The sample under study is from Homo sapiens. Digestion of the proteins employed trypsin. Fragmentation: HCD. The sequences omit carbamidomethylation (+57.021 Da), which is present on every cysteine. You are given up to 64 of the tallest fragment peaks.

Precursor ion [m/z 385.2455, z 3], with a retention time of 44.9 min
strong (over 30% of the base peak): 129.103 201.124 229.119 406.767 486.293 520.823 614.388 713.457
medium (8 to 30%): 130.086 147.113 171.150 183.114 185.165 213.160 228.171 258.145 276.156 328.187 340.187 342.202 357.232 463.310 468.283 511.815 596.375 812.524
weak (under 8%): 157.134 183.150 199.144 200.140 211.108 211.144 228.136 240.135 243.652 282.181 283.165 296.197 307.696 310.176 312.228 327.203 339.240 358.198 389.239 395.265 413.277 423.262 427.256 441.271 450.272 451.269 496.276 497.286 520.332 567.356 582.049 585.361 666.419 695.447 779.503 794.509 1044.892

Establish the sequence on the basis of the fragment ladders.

With m/z 385.2455 and charge 3+, the precursor has a neutral mass of 1152.715 Da.

The y series is read from the C-terminus and starts from water plus a proton (19.018):
y1 147.113: +128.095 = K
y2 276.156: +129.043 = E
y3 389.239: +113.083 = L/I
y4 486.293: +97.054 = P
y5 614.388: +128.095 = K
y6 713.457: +99.069 = V
y7 812.524: +99.067 = V
Gap from the last y ion to MH+: 341.20 = an open gap

b ladder, read from the N-terminal end, beginning with a proton (1.007):
b2 229.119: +228.112 = a gap that fits D + L/I, or E + V, or M + P (order open)
b3 342.202: +113.083 = L/I
b4 441.271: +99.069 = V

Partial sequence: [228.112]LVVKPLEK. I and L are not distinguished.

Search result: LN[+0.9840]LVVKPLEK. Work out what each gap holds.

The gap of 228.112 is LN[+0.9840], calculated 228.111.
Calculated mass 1152.712 Da; observed 1152.715 Da.

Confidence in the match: near certain
Annotated peaks:
  147.113 y1
  276.156 y2
  389.239 y3
  486.293 y4
  243.652 y4 2+
  614.388 y5
  307.696 y5 2+
  713.457 y6
  357.232 y6 2+
  812.524 y7
  406.767 y7 2+
  463.310 y8 2+
  520.823 y9 2+
  229.119 b2
  342.202 b3
  441.271 b4
  129.103 y1-H2O
  130.086 y1-NH3
  258.145 y2-H2O
  468.283 y4-H2O
  596.375 y5-H2O
  695.447 y6-H2O
  794.509 y7-H2O
  511.815 y9-H2O 2+
  211.108 b2-H2O
  423.262 b4-H2O
  201.124 a2
  413.277 a4
  171.150 internal VV-CO
  183.150 internal PL-CO
  185.165 internal LV-CO
  199.144 internal VV
  211.144 internal PL
  213.160 internal LV
  228.171 internal VK
  312.228 internal LVV
  328.187 internal N[+0.9840]LV
  339.240 internal KPL
  340.187 internal PLE
  427.256 internal N[+0.9840]LVV